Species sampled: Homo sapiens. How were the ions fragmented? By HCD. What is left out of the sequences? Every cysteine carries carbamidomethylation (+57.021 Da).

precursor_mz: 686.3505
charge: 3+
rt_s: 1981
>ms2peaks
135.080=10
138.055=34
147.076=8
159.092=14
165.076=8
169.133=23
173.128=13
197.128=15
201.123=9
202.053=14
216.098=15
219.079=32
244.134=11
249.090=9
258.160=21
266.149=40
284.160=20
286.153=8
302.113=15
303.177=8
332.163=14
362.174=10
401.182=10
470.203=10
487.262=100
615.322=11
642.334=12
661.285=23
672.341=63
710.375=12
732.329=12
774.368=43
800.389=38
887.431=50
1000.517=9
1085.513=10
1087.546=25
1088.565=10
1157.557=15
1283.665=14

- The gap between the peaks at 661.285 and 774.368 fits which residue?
  That is a gap of 113.083, so it matches leucine or isoleucine (L/I) (residue mass 113.084).

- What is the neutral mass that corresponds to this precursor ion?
  It comes to 2056.030 Da, via (m/z − 1.00728) × 3.

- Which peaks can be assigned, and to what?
  m/z 147.076: y1 +Q
m/z 303.177: y2 +R
m/z 487.262: y4 +PS
m/z 244.134: y4(2+)
m/z 615.322: y5 +Q
m/z 672.341: y6 +G
m/z 887.431: y8 +SQ
m/z 1000.517: y9 +L
m/z 1087.546: y10 +S
m/z 1283.665: y12 +PV
m/z 642.334: y12(2+)
m/z 219.079: b2 +AM(+15.99)
m/z 332.163: b3 +L
m/z 661.285: b6 +EEA
m/z 774.368: b7 +L
m/z 286.153: y2-NH3
m/z 710.375: b7-CH4SO
m/z 169.133: int(PV-CO)
m/z 173.128: int(SL-CO)
m/z 197.128: int(PV)
m/z 201.123: int(SL)
m/z 216.098: int(SQ)
m/z 266.149: int(PVS-H2O)
m/z 284.160: int(PVS)

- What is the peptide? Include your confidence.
  AM(+15.99)LEEALPVSLSQGQPSRQ (prob. 0.99)